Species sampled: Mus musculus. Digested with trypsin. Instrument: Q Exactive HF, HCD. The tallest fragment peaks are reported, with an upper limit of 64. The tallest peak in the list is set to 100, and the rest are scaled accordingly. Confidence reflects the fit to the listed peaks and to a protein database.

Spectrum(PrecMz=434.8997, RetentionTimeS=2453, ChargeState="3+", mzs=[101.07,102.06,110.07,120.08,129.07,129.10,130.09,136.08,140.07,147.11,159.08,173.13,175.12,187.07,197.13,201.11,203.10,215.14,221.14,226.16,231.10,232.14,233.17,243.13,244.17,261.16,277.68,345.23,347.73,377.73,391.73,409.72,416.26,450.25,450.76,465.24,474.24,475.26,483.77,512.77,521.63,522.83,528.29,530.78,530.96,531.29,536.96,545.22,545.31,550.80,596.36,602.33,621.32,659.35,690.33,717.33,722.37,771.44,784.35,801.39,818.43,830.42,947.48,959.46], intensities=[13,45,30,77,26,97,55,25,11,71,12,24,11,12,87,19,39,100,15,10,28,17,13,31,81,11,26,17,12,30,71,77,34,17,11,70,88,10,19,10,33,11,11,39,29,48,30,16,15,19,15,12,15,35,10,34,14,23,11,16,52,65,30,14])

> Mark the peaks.
147.11 (y1 +K), 261.16 (y2 +N), 545.31 (y4 +RQ), 818.43 (y7 +GCI), 409.72 (y7++), 947.48 (y8 +E), 474.24 (y8++), 530.78 (y9++ +I), 243.13 (b2 +EI), 129.10 (y1-H2O), 130.09 (y1-NH3), 528.29 (y4-NH3), 465.24 (y8-H2O++), 512.77 (b9-H2O++), 102.06 (a1), 215.14 (a2), 101.07 (imm. Q), 531.29 (y9++ iso1)

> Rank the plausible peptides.
EIIEGCIRQNK, probability 99%

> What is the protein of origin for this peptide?
Serine/threonine-protein kinase WNK3 (Wnk3, Q80XP9), residues 379 to 389; the same sequence is also encoded elsewhere (other genes: 1).

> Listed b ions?
b2.

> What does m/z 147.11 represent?
m/z: 147.11 | Ion: y1 | Description: the last residue (K), charge 1+